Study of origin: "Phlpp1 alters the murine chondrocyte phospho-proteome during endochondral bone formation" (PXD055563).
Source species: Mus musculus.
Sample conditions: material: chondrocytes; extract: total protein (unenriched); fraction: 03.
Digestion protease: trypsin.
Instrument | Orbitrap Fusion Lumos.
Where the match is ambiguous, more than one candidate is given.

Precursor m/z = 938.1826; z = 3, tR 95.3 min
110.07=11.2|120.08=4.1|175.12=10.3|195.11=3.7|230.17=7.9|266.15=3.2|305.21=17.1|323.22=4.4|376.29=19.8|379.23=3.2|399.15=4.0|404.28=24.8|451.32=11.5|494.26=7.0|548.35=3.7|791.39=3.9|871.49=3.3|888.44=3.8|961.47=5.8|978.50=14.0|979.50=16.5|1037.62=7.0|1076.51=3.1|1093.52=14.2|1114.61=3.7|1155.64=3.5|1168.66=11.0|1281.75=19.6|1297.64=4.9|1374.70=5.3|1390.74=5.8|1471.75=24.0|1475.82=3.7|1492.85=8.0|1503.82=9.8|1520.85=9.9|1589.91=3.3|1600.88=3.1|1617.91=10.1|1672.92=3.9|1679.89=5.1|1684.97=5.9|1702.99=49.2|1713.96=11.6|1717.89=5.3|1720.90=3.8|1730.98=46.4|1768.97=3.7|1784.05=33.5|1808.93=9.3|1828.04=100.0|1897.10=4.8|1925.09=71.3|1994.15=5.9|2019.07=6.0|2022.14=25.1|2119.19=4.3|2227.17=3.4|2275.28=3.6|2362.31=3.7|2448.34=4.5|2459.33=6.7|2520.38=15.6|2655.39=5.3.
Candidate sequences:
1. [TMTpro]-SRPPEERPPGLPLPPPPPSSSAVF: 0.90
Mods: a TMTpro tag on the N-terminus; Molecular formula: C123[13C]7H203N31[15N]2O36; Error: +0.6 ppm; Protein match: Protein PRRC2A (Prrc2a, Q7TSC1); Organism: Mus musculus; Observed mass: 2811.526 Da; Order not shown by the fragments: S1-R2, P3-E5, E6-L11, P18-F24
Annotation: 791.39 is y8, 888.44 is y9, 548.35 is b2, 871.49 is b5, 1520.85 is b11, 1617.91 is b12, 1730.98 is b13, 1828.04 is b14, 1925.09 is b15, 2022.14 is b16, 2119.19 is b17, 1390.74 is b10-NH3, 1503.82 is b11-NH3, 1600.88 is b12-NH3, 1713.96 is b13-NH3, 2459.33 is b21-H2O, 1492.85 is a11, 1589.91 is a12, 1702.99 is a13, 1897.10 is a15, 1994.15 is a16, 195.11 is internal PP, 120.08 is immonium F, 305.21 is intact tag